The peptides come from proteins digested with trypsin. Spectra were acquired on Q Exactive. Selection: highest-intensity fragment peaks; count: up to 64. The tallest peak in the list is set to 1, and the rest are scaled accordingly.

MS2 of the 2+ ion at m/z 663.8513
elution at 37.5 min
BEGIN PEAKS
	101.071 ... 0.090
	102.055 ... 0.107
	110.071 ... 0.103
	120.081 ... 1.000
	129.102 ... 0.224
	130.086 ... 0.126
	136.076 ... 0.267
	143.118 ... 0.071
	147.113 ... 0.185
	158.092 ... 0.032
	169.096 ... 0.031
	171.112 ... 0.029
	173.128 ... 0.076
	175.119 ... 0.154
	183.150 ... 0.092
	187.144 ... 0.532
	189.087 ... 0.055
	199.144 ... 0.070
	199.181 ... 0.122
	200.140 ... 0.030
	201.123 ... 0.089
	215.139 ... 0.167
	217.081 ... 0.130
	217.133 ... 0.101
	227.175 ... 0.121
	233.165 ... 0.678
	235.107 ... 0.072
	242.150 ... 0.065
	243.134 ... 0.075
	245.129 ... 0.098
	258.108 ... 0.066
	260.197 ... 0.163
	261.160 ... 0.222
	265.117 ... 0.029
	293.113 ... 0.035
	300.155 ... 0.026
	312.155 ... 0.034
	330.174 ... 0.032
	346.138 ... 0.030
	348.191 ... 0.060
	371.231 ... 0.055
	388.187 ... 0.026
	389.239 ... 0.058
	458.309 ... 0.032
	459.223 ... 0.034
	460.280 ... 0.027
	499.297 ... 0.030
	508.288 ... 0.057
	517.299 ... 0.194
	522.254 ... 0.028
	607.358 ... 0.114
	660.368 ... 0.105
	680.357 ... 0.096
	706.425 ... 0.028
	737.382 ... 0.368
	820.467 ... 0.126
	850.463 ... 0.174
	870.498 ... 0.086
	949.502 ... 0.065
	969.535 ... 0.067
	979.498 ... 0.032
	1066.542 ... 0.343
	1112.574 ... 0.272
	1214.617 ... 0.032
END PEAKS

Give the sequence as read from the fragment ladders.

Precursor m/z = 663.8513, charge = 2+, neutral mass = 1325.688 Da.

Here is the y series, read from the C-terminus and starting from water plus a proton (19.018):
y1 147.113: +128.095 = K
y2 260.197: +113.084 = L/I
y3 389.239: +129.042 = E
y4 460.280: +71.041 = A
y5 517.299: +57.019 = G
y6 680.357: +163.058 = Y
y7 737.382: +57.025 = G
y8 850.463: +113.081 = L/I
y9 979.498: +129.035 = E
y10 1066.542: +87.044 = S
Last y ion to MH+: 260.15 = possibly F + L/I (order not shown)

The b ions, taken from the N-terminus, build up from a proton (1.007):
b2 261.160: +260.153 = possibly F + L/I (order not shown)
b3 348.191: +87.031 = S

Combined: (260.153 Da)SELGYGAELK. These steps give only the mass of each gap. Each L may be isoleucine.

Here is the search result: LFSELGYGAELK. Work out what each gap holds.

260.153 Da is LF, whose residues add up to 260.152.
Its calculated mass is 1325.687 Da, and the precursor gives 1325.688.

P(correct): 99%
Peak identities: {"147.113": "y1", "260.197": "y2", "389.239": "y3", "460.280": "y4", "517.299": "y5", "680.357": "y6", "737.382": "y7", "850.463": "y8", "979.498": "y9", "1066.542": "y10", "261.160": "b2", "348.191": "b3", "129.102": "y1-H2O", "130.086": "y1-NH3", "371.231": "y3-H2O", "459.223": "b4-H2O", "233.165": "a2", "143.118": "internal LG-CO", "171.112": "internal LG", "189.087": "internal SE-CO", "217.081": "internal SE", "235.107": "internal FS", "243.134": "internal EL", "258.108": "internal GAE", "300.155": "internal ELG", "102.055": "E immonium", "120.081": "F immonium", "136.076": "Y immonium"}
Probable second peptide in the scan: TIYENVVYGLR/2 at m/z 663.86, with y1 175.119, b2 215.139, y4 508.288, y5 607.358, y6 706.425, y7 820.467, y9 1112.574